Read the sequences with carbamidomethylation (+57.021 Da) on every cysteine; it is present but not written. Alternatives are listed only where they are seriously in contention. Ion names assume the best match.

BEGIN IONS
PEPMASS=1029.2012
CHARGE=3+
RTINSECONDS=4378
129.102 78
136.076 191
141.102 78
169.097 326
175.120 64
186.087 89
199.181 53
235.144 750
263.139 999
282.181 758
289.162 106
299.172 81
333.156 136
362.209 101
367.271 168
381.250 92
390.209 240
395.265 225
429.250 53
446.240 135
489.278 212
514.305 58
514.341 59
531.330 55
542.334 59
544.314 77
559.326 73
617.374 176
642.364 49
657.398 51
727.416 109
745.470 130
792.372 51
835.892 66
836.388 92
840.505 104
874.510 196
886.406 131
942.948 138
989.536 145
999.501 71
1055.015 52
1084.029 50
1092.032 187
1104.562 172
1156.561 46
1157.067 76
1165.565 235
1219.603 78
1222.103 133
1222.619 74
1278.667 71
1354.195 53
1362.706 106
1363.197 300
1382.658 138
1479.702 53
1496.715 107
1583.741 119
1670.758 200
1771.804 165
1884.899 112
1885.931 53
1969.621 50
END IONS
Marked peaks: 175.120 -> y1 +R; 289.162 -> y3 +GG; 390.209 -> y4 +T; 489.278 -> y5 +V; 617.374 -> y6 +K; 745.470 -> y7 +K; 874.510 -> y8 +E; 989.536 -> y9 +D; 1104.562 -> y10 +D; 1219.603 -> y11 +D; 1382.658 -> y12 +Y; 1496.715 -> y13 +N; 1583.741 -> y14 +S; 792.372 -> y14^2+; 1670.758 -> y15 +S; 835.892 -> y15^2+; 1771.804 -> y16 +T; 886.406 -> y16^2+; 1884.899 -> y17 +L; 942.948 -> y17^2+; 999.501 -> y18^2+ +L; 1092.032 -> y20^2+ +GQ; 1165.565 -> y21^2+ +F; 1222.103 -> y22^2+ +I; 1278.667 -> y23^2+ +L; 1362.706 -> y25^2+ +PA; 263.139 -> b2 +VY; 362.209 -> b3 +V; 429.250 -> y8-NH3^2+; 1055.015 -> y19-NH3^2+; 1156.561 -> y21-H2O^2+; 1157.067 -> y21-NH3^2+; 1354.195 -> y25-NH3^2+; 235.144 -> a2; 141.102 -> internal PA-CO; 169.097 -> internal PA; 186.087 -> internal GQ; 282.181 -> internal PAL; 299.172 -> internal GQL; 333.156 -> internal FGQ; 381.250 -> internal VPAL; 395.265 -> internal PALI; 446.240 -> internal IFGQ; 542.334 -> internal PALIF; 136.076 -> immonium Y; 836.388 -> y15^2+ 13C; 1363.197 -> y25^2+ 13C
Match: VYVPALIFGQLLTSSNYDDDEKKVTGGR - very high
Calculated mass: 3084.5768 Da
Protein: DNA topoisomerase 2-beta (TOP2B, Q02880)
Neutral mass: 3084.582 Da
Stretches of unproven order: V1-Y2, P4-A5, G9-Q10

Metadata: The specimen is from Homo sapiens. Sample conditions: clinical group: histologically normal; time: fetal; material: ovary; extract: basic reversed-phase peptide fractionation; method: basic reversed-phase fractionation, LTQ Orbitrap Elite; fraction: 04. Protease used: trypsin. Fragmentation by HCD.